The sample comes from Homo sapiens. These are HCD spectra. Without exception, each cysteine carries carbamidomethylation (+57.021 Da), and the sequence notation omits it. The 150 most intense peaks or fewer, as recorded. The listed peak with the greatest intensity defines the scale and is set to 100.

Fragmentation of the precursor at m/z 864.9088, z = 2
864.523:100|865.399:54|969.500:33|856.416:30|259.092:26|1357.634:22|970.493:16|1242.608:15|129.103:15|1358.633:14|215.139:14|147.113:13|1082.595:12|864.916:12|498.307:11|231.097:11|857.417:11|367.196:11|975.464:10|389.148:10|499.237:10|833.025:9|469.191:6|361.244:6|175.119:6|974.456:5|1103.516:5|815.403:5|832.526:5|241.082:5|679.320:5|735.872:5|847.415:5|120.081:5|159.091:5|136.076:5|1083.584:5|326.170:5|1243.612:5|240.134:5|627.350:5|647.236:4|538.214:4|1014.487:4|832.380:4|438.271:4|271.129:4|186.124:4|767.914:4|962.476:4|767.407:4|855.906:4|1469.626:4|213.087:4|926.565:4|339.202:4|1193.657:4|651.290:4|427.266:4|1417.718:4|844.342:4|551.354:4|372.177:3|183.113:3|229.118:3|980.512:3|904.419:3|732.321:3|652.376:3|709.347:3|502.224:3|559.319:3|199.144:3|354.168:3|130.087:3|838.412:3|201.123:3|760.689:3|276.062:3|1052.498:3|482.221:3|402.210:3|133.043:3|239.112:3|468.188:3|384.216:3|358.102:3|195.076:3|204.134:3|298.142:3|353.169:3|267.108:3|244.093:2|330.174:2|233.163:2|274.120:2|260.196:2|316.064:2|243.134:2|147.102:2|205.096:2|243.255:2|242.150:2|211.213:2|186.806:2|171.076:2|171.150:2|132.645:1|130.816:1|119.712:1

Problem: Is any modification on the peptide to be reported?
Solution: No, none.

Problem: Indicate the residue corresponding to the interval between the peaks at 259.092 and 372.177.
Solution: A difference of 113.085 is observed; it matches leucine or isoleucine (L/I), residue mass 113.084.

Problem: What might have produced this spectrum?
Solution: EEIDCLINDEHTIK (near certain)

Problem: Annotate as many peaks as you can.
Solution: y1-H2O 129.10; y1-NH3 130.09; Imm-C(cam) 133.04; y1 147.11; int ID-CO 201.12; int TI 215.14; int ID 229.12; a2 231.10; int HT 239.11; b2-H2O 241.08; int EI 243.13; b2 259.09; y2 260.20; int EH 267.11; int CL 274.12; b3-H2O 354.17; y3 361.24; b3 372.18; int IDC 389.15; b4-H2O 469.19; y4 498.31; y5 627.35; b5 647.24; y11²⁺ 679.32; y12²⁺ 735.87; y7-H2O 838.41; precursor-H2O²⁺ 855.91; y7 856.42; y7 iso1 857.42; y8 969.50; y9 1082.60; y10 1242.61; y10 iso1 1243.61; y11 1357.63; y11 iso1 1358.63; b12 1469.63
Probably co-isolated: RSASPDDDLGSSNWEAADLGNEER, 3+, precursor 864.38. Ions: y1 175.12; b4 402.21; y7 832.38; b8 844.34; y9 974.46